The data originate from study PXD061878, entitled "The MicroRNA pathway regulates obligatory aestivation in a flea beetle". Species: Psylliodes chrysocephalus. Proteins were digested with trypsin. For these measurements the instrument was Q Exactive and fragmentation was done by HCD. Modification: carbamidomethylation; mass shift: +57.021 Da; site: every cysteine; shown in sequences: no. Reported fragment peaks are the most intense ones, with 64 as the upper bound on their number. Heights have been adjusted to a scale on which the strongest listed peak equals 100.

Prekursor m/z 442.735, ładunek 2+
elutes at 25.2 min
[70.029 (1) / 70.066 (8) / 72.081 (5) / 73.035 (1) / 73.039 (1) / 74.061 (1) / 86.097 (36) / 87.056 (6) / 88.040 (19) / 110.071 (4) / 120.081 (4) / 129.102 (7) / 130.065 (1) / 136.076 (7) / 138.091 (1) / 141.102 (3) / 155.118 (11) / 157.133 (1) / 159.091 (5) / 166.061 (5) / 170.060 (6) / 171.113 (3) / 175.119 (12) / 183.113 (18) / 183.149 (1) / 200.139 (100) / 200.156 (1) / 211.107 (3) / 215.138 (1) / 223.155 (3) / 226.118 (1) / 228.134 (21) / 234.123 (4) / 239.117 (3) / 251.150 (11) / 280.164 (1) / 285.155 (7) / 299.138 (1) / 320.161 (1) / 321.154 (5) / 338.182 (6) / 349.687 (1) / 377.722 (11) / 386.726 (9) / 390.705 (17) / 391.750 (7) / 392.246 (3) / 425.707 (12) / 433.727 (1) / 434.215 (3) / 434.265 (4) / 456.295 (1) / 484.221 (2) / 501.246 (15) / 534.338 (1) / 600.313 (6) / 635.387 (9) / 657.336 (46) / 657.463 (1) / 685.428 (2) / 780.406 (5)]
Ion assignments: 175.119 y1; 338.182 y2; 501.246 y3; 600.313 y4; 657.336 y5; 228.134 b2; 285.155 b3; 321.154 y2-NH3; 484.221 y3-NH3; 211.107 b2-NH3; 87.056 a1; 200.139 a2; 433.727 p-H2O(2+); 171.113 int(LG); 320.161 int(GVY); 72.081 Imm-V; 86.097 Imm-L/I; 136.076 Imm-Y
Plausible peptides: {"NLGVYYR": "very strong"}
Modified residues: none
Theoretical neutral mass: 883.4552 Da
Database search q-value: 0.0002
From protein: Glycogen [starch] synthase (PSYICH_LOCUS8756, A0A9P0GFC7)
Precursor neutral mass: 883.455 Da